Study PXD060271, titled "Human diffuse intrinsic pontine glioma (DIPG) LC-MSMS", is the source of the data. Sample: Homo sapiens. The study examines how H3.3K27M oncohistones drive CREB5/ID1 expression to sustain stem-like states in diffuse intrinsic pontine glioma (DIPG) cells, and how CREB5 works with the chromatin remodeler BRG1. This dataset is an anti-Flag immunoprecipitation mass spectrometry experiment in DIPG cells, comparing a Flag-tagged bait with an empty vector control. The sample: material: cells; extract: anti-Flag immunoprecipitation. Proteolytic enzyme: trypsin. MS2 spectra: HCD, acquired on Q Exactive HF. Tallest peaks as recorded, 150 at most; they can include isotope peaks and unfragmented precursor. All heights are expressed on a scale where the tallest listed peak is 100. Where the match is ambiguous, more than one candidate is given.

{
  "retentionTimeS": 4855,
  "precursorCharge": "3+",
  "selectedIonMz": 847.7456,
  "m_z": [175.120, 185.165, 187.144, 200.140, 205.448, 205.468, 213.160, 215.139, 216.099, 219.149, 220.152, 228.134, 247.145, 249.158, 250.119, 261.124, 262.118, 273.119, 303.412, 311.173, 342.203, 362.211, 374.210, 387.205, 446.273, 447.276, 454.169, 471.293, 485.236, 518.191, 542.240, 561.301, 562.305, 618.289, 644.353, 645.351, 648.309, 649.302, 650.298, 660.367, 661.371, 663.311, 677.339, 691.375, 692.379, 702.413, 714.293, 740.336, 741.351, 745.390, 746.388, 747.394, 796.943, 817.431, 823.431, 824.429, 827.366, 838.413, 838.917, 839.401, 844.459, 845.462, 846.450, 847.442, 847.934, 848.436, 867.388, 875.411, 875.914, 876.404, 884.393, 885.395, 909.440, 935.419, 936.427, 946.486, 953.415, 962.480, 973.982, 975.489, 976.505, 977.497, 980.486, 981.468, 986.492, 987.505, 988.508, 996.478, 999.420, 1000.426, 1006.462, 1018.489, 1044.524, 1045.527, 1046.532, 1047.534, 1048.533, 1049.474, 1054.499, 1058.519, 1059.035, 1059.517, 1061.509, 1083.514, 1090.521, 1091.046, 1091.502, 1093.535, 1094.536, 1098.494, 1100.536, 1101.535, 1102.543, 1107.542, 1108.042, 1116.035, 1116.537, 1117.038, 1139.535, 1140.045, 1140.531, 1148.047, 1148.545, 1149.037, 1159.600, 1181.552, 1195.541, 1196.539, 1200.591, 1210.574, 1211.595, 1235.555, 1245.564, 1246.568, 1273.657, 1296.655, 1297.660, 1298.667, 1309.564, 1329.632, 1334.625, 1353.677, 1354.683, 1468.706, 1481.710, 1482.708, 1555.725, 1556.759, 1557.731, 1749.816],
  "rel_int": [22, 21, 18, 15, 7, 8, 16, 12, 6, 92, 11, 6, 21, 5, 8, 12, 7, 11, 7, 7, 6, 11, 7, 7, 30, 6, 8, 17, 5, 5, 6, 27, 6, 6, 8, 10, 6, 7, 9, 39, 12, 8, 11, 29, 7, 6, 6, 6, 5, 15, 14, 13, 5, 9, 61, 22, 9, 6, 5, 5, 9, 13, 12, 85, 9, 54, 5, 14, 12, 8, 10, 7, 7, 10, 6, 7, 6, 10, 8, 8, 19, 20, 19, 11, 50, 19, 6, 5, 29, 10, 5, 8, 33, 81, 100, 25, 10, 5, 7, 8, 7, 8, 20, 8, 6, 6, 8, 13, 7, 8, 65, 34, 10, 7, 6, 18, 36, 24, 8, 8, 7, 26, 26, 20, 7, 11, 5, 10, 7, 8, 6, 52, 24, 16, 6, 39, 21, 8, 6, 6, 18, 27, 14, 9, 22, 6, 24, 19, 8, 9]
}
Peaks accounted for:
219.149: a2
1100.536: y9
823.431: y7
986.492: b8
660.367: y6
1296.655: y11
1116.537: y20-CH4SO++ isotope
1101.535: y9 isotope
446.273: y4
561.301: y5
1148.047: y20++
1148.545: y20++ isotope
1245.564: b11
1555.725: b14
1117.038: y20-CH4SO++ 2nd isotope
824.429: y7 isotope
175.120: y1
1297.660: y11 isotope
247.145: b2
1149.037: y20++ 2nd isotope
1116.035: y20-CH4SO++
1246.568: b11 isotope
875.411: y15++
661.371: y6 isotope
875.914: y15++ isotope
220.152: a2 isotope
1181.552: b11-CH4SO
1102.543: y9 2nd isotope
1468.706: y13
1749.816: y15
1140.045: y20-NH3++ isotope
1083.514: y9-NH3
1139.535: y20-NH3++
1298.667: y11 2nd isotope
454.169: internal-H(cam)SGD
311.173: internal-PVN
374.210: internal-LM(ox)I
1090.521: y19++
562.305: y5 isotope
447.276: y4 isotope
542.240: internal-M(ox)IH(cam)S
996.478: y17-H2O++
485.236: y8-NH3++
Leading candidate: FVDGLM(ox)IH(cam)SGDPVNYYVDTAVR
ID confidence: medium
Close rivals: none
Observed mass: 2540.215 Da